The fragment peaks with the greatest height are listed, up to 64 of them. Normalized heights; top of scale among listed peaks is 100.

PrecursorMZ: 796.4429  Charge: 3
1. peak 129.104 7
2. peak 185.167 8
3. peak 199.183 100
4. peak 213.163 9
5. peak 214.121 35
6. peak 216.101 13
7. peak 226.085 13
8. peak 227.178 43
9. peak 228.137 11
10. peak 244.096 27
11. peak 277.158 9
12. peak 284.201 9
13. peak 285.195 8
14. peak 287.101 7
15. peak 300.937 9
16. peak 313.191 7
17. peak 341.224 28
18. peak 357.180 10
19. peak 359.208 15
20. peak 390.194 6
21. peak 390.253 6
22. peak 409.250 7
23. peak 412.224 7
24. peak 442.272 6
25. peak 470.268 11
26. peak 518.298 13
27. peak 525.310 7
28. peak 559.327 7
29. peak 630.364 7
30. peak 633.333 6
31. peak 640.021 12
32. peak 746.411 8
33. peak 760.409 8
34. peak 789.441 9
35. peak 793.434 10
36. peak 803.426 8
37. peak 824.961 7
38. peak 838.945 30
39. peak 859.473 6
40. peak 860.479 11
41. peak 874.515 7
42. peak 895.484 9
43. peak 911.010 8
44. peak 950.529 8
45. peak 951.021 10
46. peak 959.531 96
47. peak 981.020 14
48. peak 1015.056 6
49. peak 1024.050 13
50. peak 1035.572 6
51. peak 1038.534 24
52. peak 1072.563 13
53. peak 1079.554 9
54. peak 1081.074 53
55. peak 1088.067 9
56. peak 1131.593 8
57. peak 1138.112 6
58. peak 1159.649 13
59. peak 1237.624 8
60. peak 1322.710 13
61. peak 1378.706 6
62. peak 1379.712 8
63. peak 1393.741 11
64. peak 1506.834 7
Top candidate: IINEPTAAALAYGLDKLDKNEK
Match confidence: 99%
Modifications: none | Theoretical neutral mass: 2386.2744 Da | Precursor mass error: +13.6 ppm | Share of listed intensity explained: 68% | Bond coverage: 15 of 21 | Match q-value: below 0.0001
Peak assignments:
* 518.298 = y4
* 633.333 = y5
* 746.411 = y6
* 874.515 = y7
* 1159.649 = y10
* 1322.710 = y11
* 1393.741 = y12
* 1506.834 = y13
* 789.441 = y14^2+
* 824.961 = y15^2+
* 860.479 = y16^2+
* 911.010 = y17^2+
* 959.531 = y18^2+
* 1024.050 = y19^2+
* 1081.074 = y20^2+
* 227.178 = b2
* 341.224 = b3
* 470.268 = b4
* 129.104 = y1-H2O
* 950.529 = y18-H2O^2+
* 951.021 = y18-NH3^2+
* 1015.056 = y19-H2O^2+
* 1072.563 = y20-NH3^2+
* 199.183 = a2
* 442.272 = a4
* 214.121 = int(AAA)
* 216.101 = int(NE-CO)
* 226.085 = int(NE-H2O)
* 228.137 = int(IN)
* 244.096 = int(NE)
* 357.180 = int(INE)
* 412.224 = int(PTAAA)
* 525.310 = int(PTAAAL)
Likely also present: IVAAGTGYVLNDGSVR, charge 2, m/z 796.44; its peaks: b2 213.163, b3 284.201, y7 760.409, y8 859.473, y10 1079.554, y12 1237.624, y14 1379.712

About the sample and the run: Sample details: material: bacterial cells; medium: meat simulation medium; time: exponential growth phase. Digestion was done with trypsin. The fragmentation method was HCD, and the measurements were made on Q Exactive HF-X.